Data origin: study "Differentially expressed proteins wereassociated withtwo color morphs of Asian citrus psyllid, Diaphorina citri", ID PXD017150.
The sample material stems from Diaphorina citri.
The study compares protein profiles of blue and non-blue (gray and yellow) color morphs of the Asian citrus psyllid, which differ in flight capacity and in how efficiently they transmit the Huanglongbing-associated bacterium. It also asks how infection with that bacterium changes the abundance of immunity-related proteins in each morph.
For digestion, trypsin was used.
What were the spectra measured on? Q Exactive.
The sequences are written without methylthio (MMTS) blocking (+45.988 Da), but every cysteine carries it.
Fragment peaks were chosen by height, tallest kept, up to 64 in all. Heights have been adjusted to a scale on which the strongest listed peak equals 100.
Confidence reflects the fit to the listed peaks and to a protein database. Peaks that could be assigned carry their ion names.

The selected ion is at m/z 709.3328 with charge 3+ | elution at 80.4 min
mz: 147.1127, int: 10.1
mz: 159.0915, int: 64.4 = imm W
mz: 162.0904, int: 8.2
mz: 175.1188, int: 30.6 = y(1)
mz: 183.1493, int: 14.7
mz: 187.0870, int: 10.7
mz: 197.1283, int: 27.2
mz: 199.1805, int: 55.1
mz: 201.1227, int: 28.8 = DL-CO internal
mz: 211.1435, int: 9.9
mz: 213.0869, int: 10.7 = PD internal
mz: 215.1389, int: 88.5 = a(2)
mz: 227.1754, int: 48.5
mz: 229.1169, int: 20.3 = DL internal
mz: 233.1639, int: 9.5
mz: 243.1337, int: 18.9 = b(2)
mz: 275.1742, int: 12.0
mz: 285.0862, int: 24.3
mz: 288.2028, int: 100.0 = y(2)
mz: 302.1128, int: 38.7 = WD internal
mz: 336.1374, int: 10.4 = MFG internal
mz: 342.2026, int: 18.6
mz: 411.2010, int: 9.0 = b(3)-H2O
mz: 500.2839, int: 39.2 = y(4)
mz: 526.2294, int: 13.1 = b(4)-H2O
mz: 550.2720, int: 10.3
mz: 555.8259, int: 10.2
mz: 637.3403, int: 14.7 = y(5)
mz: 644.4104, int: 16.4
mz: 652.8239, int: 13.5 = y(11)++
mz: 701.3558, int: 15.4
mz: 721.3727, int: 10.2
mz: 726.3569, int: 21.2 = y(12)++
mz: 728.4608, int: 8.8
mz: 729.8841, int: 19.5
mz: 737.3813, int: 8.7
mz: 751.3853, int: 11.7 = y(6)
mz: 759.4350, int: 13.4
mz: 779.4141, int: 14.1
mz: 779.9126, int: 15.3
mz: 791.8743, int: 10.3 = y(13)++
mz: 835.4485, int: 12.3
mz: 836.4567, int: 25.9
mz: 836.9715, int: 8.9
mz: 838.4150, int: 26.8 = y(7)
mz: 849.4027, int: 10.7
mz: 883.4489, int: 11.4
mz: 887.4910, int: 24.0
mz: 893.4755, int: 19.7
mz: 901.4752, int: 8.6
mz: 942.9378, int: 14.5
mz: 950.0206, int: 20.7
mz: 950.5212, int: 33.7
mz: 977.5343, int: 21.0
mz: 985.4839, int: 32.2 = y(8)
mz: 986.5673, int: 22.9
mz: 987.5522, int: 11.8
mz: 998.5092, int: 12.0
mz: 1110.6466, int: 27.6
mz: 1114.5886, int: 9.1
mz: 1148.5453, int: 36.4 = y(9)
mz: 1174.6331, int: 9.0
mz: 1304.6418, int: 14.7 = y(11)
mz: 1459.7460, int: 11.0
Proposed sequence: EIWDMFGVYFSNHPDLR
Est. probability: 99%
Next best: none
Molecular formula: C99H136N24O27S
Calculated monoisotopic mass: 2124.9727 Da
From protein: NADH dehydrogenase [ubiquinone] iron-sulfur protein 3, mitochondrial (LOC103513123, A0A1S3D7M0)
Species: Diaphorina citri
Residues the ladder does not order: E1-I2, W3-D4, G7-V8, P14-D15